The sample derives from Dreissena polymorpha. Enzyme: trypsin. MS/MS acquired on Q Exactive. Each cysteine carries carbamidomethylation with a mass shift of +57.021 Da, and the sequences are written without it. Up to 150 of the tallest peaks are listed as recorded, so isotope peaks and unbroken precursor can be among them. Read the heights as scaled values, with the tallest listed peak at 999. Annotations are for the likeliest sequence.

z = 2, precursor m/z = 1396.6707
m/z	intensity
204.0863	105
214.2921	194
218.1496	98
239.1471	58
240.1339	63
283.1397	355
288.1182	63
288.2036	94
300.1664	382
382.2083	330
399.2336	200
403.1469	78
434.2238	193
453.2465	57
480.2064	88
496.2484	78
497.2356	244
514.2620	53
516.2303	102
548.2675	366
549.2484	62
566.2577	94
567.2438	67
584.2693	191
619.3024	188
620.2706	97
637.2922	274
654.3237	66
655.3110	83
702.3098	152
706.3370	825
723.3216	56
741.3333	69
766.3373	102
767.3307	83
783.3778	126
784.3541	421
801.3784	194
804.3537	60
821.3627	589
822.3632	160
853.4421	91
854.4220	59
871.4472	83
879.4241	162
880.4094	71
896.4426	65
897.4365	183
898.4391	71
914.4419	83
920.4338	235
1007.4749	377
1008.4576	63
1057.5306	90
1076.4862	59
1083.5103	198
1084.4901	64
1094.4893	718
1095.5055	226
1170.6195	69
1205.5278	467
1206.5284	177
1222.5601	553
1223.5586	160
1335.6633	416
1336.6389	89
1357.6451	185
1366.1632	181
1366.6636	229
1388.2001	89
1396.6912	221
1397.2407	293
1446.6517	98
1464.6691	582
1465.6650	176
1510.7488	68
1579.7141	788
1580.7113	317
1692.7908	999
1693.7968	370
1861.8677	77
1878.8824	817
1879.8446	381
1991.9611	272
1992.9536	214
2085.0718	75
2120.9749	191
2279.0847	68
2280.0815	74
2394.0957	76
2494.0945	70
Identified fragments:
| m/z | ion |
|---|---|
| 218.1496 | y2 +AK |
| 434.2238 | y4 +SE |
| 548.2675 | y5 +N |
| 619.3024 | y6 +A |
| 706.3370 | y7 +S |
| 821.3627 | y8 +D |
| 920.4338 | y9 +V |
| 1007.4749 | y10 +S |
| 1094.4893 | y11 +S |
| 1222.5601 | y12 +Q |
| 1335.6633 | y13 +I |
| 1464.6691 | y14 +E |
| 1579.7141 | y15 +D |
| 1692.7908 | y16 +L |
| 1878.8824 | y17 +W |
| 1991.9611 | y18 +L |
| 2120.9749 | y19 +E |
| 2279.0847 | y21 +SA |
| 2394.0957 | y22 +D |
| 300.1664 | b2 +QK(+43.01) |
| 399.2336 | b3 +V |
| 514.2620 | b4 +D |
| 801.3784 | b7 +SAE |
| 914.4419 | b8 +L |
| 1076.4862 | y11-H2O |
| 1205.5278 | y12-NH3 |
| 1446.6517 | y14-H2O |
| 1861.8677 | y17-NH3 |
| 283.1397 | b2-NH3 |
| 382.2083 | b3-NH3 |
| 496.2484 | b4-H2O |
| 497.2356 | b4-NH3 |
| 584.2693 | b5-NH3 |
| 654.3237 | b6-H2O |
| 655.3110 | b6-NH3 |
| 783.3778 | b7-H2O |
| 784.3541 | b7-NH3 |
| 896.4426 | b8-H2O |
| 897.4365 | b8-NH3 |
| 1083.5103 | b9-NH3 |
| 288.1182 | internal SAE |
| 403.1469 | internal DSAE |
| 822.3632 | y8 M+1 |
| 898.4391 | b8-NH3 M+1 |
| 1206.5284 | y12-NH3 M+1 |
| 1223.5586 | y12 M+1 |
| 1465.6650 | y14 M+1 |
| 1580.7113 | y15 M+1 |
| 1693.7968 | y16 M+1 |
| 1992.9536 | y18 M+1 |
| 2280.0815 | y21 M+1 |
First choice: QK(+43.01)VDSAELWLDEIQSSVDSANSEAK
Confidence: 90%
Mods: carbamylation on K2; Molecular formula: C117H186N32O47; Mass error: +4.3 ppm; Cleavages seen: 20 of 24; Protein match: Ras GTPase-activating-like protein IQGAP1 (DPMN_106592, A0A9D4K591); Neutral mass: 2791.327 Da